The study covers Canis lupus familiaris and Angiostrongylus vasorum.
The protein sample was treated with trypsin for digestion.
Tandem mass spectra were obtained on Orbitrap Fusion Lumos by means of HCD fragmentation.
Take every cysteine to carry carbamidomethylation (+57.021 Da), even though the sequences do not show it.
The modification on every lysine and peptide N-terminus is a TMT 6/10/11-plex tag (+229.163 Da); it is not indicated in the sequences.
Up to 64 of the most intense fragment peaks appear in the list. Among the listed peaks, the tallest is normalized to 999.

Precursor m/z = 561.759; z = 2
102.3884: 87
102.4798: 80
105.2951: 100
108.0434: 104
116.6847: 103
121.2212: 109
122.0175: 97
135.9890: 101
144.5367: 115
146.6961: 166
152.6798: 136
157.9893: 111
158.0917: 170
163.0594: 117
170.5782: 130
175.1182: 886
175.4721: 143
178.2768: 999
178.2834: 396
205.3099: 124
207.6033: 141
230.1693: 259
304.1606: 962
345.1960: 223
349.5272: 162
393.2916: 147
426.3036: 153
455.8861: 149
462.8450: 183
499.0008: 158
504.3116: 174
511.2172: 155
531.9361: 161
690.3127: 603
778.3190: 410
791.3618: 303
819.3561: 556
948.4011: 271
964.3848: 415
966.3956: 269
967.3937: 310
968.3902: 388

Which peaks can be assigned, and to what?
y1: 175.1182
y2: 304.1606
y6: 778.3190
b1: 345.1960
b4: 690.3127
b5: 819.3561
b6: 948.4011
y1-NH3: 158.0917
a5: 791.3618
cleaved tag: 230.1693

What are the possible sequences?
DTDEEER
How sure: highly likely
Alternative assignments: none

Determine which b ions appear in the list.
b1, b4, b5 and b6.

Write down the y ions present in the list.
y1, y2 and y6.

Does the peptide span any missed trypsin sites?
No.